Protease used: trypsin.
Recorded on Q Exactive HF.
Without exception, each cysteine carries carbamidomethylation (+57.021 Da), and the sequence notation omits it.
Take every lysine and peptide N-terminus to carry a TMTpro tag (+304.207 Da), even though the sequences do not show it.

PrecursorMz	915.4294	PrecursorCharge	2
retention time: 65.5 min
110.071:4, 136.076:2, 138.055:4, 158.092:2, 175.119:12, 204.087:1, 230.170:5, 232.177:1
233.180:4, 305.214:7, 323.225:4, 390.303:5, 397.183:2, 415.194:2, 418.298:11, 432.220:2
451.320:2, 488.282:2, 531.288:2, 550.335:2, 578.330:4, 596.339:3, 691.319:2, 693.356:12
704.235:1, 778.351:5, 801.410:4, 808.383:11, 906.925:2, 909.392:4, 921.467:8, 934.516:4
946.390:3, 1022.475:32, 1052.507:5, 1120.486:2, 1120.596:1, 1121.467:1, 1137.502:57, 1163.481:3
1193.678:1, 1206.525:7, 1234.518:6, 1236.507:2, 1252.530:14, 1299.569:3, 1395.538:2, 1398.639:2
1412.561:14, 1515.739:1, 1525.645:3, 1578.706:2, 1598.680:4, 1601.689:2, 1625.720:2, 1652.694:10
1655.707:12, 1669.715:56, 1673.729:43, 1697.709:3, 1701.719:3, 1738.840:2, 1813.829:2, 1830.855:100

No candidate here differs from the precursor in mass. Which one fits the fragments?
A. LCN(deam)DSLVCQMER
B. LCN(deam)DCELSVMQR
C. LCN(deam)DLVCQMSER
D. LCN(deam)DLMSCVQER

D
Matched b and y ions: 10 for A, 10 for B, 12 for C and 18 for D.

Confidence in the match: secure, 99%
Assigned peaks: 1137.50: y9, 1022.48: y8, 1412.56: y11, 1252.53: y10, 175.12: y1, 693.36: b3, 418.30: b1, 808.38: b4, 921.47: b5, 305.21: tag ion, 1234.52: y10-H2O, 1052.51: b6, 390.30: a1, 778.35: y6, 578.33: b2, 909.39: y7, 1299.57: b8, 691.32: y5, 906.93: p-NH3^2, 1395.54: y11-NH3, 531.29: y4, 550.34: a2, 158.09: y1-NH3, 415.19: y3-NH3, 1120.49: y9-NH3, 1398.64: b9, 432.22: y3